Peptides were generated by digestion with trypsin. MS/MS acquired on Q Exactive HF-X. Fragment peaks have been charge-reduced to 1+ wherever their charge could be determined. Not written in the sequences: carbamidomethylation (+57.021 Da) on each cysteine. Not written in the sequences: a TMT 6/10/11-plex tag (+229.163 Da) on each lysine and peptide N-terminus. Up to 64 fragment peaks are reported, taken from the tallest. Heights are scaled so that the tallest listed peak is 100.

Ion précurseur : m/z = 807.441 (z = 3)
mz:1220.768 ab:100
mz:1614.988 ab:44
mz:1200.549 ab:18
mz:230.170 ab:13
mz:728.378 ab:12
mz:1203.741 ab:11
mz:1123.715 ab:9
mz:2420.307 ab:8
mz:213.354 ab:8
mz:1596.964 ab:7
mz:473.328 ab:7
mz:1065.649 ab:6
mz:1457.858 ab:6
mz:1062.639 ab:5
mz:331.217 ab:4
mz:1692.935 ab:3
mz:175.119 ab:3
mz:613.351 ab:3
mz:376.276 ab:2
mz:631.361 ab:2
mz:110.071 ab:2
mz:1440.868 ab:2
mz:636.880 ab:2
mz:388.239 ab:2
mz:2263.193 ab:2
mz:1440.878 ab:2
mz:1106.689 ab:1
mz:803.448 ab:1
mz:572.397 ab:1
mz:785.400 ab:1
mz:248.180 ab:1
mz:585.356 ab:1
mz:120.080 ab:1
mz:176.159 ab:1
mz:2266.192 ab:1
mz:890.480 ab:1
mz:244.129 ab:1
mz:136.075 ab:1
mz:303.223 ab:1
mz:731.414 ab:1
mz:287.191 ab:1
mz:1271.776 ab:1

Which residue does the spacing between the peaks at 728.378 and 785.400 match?
The step is 57.022; glycine (G) has residue mass 57.021 and matches it.

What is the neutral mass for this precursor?
2419.301 Da, i.e. (m/z − 1.00728) × 3.

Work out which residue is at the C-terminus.
K, that is, lysine.

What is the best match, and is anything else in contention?
* TGPQN[+0.9840]GWNDPPALNRVPK [secure]

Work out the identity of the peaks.
ion	m/z
y1	376.276
y2	473.328
y3	572.397
y8	1123.715
y9	1220.768
y13	1692.935
b1	331.217
b2	388.239
b4	613.351
b5	728.378
b6	785.400
b9	1200.549
y8-NH3	1106.689
y9-NH3	1203.741
a1	303.223
a4	585.356
precursor	2420.307
cleaved tag	230.170